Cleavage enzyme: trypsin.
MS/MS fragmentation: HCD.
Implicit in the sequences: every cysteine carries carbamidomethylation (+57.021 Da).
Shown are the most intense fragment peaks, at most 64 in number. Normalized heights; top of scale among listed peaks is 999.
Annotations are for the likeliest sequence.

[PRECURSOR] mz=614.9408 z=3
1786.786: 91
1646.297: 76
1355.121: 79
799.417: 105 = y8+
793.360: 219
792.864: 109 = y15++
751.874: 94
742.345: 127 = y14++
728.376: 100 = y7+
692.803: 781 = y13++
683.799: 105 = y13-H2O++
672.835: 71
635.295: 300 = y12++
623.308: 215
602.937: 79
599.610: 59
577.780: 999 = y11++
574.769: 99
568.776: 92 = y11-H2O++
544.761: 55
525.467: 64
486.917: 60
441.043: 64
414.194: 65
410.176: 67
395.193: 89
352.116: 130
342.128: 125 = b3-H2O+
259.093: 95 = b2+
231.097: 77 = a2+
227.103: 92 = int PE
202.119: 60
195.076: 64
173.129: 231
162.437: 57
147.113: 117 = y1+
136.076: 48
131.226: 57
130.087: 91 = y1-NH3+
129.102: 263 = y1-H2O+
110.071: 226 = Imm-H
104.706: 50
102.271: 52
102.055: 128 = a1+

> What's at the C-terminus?
Residue: lysine (K).

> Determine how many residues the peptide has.
It has 17 residues.

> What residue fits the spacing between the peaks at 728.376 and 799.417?
The interval measures 71.041 and matches alanine (A), residue mass 71.037.

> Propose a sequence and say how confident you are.
EETVN[+0.9840]DPEEAGHRSGSK (prob. 99%)

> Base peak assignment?
Ion y11++ is the peak at m/z 577.780: the last 11 residues (PEEAGHRSGSK), charge 2+.

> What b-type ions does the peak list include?
b2.